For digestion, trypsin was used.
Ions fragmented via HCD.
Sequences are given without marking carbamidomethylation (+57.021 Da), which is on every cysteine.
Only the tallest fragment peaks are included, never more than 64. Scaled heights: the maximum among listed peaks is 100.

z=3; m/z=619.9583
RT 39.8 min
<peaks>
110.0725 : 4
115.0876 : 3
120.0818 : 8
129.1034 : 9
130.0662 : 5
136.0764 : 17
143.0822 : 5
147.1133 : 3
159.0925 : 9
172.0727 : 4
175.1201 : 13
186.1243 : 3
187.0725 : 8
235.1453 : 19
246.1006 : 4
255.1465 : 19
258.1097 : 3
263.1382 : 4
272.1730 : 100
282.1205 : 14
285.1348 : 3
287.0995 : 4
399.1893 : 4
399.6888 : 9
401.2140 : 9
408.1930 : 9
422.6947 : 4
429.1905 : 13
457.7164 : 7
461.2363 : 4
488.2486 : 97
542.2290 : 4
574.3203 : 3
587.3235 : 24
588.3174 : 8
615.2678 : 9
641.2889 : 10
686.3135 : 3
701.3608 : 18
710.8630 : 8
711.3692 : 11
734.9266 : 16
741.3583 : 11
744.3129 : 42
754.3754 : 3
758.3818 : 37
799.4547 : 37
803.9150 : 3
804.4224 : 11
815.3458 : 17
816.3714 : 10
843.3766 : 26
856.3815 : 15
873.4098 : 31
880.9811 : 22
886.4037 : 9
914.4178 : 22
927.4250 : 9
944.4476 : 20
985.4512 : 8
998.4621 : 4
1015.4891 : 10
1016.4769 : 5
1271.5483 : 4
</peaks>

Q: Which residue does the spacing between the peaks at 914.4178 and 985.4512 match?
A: The peaks are 71.0334 apart, matching alanine (A) with residue mass 71.0371.

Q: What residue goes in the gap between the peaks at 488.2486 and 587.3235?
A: The match is valine (V): gap 99.0749, residue mass 99.0684.

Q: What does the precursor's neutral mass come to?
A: 1856.853 Da [(m/z − 1.00728) × 3].

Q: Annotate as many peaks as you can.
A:
175.1201	y1 +R
272.1730	y2 +P
401.2140	y3 +E
488.2486	y4 +S
587.3235	y5 +V
701.3608	y6 +N
758.3818	y7 +G
873.4098	y8 +D
944.4476	y9 +A
1015.4891	y10 +A
282.1205	b3 +GSH
429.1905	b4 +F
615.2678	b5 +W
744.3129	b6 +E
843.3766	b7 +V
914.4178	b8 +A
457.7164	b8++
985.4512	b9 +A
1271.5483	b12 +DGN
255.1465	y2-NH3
741.3583	y7-NH3
856.3815	y8-NH3
927.4250	y9-NH3
998.4621	y10-NH3
115.0876	int(AA-CO)
143.0822	int(AA)
172.0727	int(GN)
187.0725	int(AD)
258.1097	int(AAD)
285.1348	int(HF)
287.0995	int(DGN)
110.0725	H immonium
120.0818	F immonium
159.0925	W immonium

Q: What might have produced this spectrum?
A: GSHFWEVAADGNVSEPR [99%]